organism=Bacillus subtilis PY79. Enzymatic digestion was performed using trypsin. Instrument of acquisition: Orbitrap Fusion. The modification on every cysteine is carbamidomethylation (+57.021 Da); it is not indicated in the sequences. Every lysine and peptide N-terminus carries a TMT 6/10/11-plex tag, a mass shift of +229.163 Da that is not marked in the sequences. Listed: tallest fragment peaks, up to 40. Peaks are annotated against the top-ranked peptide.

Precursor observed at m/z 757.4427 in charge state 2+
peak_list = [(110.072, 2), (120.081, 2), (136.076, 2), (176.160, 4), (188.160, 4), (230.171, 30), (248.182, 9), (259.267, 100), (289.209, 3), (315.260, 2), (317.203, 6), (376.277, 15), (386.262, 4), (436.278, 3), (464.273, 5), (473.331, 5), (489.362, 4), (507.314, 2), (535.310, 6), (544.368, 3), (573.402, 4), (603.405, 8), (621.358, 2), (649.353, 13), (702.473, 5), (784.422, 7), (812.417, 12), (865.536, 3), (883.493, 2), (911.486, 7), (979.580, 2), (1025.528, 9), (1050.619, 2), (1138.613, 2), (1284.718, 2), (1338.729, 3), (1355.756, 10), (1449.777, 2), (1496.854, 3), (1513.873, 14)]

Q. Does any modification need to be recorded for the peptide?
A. No, nothing to report.

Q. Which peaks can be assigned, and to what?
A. F immonium 120.081, Y immonium 136.076, whole tag 230.171, a(1) 289.209, b(1) 317.203, y(1) 376.277, a(2) 436.278, b(2) 464.273, y(2) 489.362, a(3) 507.314, b(3) 535.310, y(3) 603.405, a(4) 621.358, b(4) 649.353, y(4) 702.473, a(5) 784.422, b(5) 812.417, y(5) 865.536, a(6) 883.493, b(6) 911.486, y(6) 979.580, b(7) 1025.528, y(7) 1050.619, b(8) 1138.613

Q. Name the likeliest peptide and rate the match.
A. SFANYVNIK (confidence 99%)

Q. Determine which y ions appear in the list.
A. y1, y2, y3, y4, y5, y6 and y7.

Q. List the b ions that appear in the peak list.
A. b1, b2, b3, b4, b5, b6, b7 and b8.